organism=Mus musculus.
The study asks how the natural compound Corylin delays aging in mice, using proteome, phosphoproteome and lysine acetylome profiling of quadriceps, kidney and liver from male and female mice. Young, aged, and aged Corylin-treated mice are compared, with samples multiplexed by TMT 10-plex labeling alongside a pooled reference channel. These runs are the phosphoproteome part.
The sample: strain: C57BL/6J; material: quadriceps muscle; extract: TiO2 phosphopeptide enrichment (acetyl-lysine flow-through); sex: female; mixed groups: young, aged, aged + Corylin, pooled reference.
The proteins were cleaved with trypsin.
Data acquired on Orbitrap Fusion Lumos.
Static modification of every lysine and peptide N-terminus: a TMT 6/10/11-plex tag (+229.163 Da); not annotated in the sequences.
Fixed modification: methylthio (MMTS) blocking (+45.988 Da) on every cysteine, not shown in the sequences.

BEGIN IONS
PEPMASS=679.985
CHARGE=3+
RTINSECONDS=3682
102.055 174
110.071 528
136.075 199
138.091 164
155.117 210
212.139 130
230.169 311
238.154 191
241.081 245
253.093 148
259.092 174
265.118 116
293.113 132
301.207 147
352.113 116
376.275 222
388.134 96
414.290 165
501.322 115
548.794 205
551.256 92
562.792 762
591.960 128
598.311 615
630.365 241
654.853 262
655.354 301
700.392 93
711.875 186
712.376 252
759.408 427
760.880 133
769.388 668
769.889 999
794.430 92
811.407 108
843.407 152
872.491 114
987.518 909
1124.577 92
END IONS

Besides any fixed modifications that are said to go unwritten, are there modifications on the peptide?
Yes, the peptide bears oxidation on M13 and oxidation on M16.

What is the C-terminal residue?
It is methionine (M).

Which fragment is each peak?
| m/z | ion |
|---|---|
| 301.21 | b(1) +A |
| 414.29 | b(2) +I |
| 501.32 | b(3) +S |
| 630.37 | b(4) +E |
| 759.41 | b(5) +E |
| 872.49 | b(6) +L |
| 987.52 | b(7) +D |
| 1124.58 | b(8) +H |
| 562.79 | b(8)++ |
| 598.31 | b(9)++ +A |
| 654.85 | b(10)++ +L |
| 711.88 | b(11)++ +N |
| 769.39 | b(12)++ +D |
| 760.88 | b(12)-NH3++ |
| 241.08 | int. EE-H2O |
| 253.09 | int. DH |
| 259.09 | int. EE |
| 102.06 | E immonium |
| 110.07 | H immonium |
| 230.17 | tag ion |
| 655.35 | b(10)++ M+1 |
| 712.38 | b(11)++ M+1 |
| 769.89 | b(12)++ M+1 |

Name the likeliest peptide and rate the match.
AISEELDHALNDM[+15.9949]TSM[+15.9949]
Match confidence: 99%

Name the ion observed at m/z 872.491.
The ion observed at m/z 872.491 is b(6). It represents the first 6 residues (AISEEL), charge 1+.